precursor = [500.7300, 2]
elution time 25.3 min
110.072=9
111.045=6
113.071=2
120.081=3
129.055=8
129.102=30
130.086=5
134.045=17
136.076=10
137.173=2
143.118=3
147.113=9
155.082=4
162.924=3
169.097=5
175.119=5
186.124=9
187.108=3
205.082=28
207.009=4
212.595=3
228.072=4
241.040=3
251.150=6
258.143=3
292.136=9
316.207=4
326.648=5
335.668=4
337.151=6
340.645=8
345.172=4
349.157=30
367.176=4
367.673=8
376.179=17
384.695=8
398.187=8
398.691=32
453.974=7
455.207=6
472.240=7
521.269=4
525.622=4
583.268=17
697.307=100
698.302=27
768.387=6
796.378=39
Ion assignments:
- 129.10: y1-H2O
- 130.09: y1-NH3
- 136.08: immonium Y
- 147.11: y1
- 187.11: y2-NH3
- 292.14: y5²⁺
- 340.65: y6-NH3²⁺
- 349.16: y6²⁺
- 583.27: y5
- 697.31: y6
Candidate: RM[Oxidation]NESYGK 0.70
Precursor neutral mass: 999.445 Da

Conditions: The sample material stems from Homo sapiens. Note that fragmentation was by HCD.